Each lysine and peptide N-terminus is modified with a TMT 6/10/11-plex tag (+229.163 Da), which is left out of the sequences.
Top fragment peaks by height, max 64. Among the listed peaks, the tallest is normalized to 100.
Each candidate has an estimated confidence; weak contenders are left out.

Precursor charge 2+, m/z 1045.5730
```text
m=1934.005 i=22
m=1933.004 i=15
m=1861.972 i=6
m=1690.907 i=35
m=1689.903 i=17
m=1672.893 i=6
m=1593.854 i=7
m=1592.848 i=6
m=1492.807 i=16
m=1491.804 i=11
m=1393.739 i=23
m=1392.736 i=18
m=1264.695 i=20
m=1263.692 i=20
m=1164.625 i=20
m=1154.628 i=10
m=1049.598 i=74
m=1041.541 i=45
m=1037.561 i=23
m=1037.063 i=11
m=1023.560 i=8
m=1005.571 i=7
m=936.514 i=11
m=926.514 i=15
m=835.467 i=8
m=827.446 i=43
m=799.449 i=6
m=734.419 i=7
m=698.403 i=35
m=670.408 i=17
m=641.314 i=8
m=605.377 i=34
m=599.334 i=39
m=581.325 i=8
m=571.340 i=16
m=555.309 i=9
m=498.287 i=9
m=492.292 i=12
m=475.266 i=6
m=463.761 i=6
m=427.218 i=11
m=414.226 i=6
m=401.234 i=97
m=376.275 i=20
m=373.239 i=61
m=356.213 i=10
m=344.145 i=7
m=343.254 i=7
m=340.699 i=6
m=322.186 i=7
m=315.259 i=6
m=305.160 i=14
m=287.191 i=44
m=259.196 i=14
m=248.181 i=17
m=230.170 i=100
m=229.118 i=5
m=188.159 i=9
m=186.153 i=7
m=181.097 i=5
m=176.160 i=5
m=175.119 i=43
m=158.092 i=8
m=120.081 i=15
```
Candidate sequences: {"GNPTVEVDLTTELGLFR": "99%"}
Mods: only the fixed ones | Theoretical neutral mass: 2089.1258 Da | Precursor error: +2.7 ppm | Intensity explained: 86% | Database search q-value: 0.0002 | Organism: Drosophila melanogaster
Explained peaks:
120.081 immonium F
158.092 y_1-NH3
175.119 y_1
229.118 VE internal
230.170 whole tag
259.196 a_1
287.191 b_1
305.160 y_2-NH3
322.186 y_2
344.145 EVD internal
373.239 a_2
401.234 b_2
427.218 PTVE internal
475.266 y_4-NH3
492.292 y_4
498.287 b_3
571.340 a_4
581.325 b_4-H2O
599.334 b_4
605.377 y_5
641.314 PTVEVD internal
670.408 a_5
698.403 b_5
734.419 y_6
799.449 a_6
827.446 b_6
835.467 y_7
926.514 b_7
936.514 y_8
1037.063 prec-NH3++
1037.561 prec-NH3++ isotope
1041.541 b_8
1049.598 y_9
1154.628 b_9
1164.625 y_10
1263.692 y_11
1264.695 y_11 isotope
1392.736 y_12
1393.739 y_12 isotope
1491.804 y_13
1492.807 y_13 isotope
1592.848 y_14
1593.854 y_14 isotope
1689.903 y_15
1690.907 y_15 isotope

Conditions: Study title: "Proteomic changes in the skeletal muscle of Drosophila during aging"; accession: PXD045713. This one is from Drosophila melanogaster. Sample details: run type: fraction series; strain: w1118; material: thorax (skeletal muscle), male; mixed conditions: age 1 week and 8 weeks; fraction: 13. Digestion enzyme: trypsin. Fragmentation by HCD; spectra measured on Orbitrap Fusion.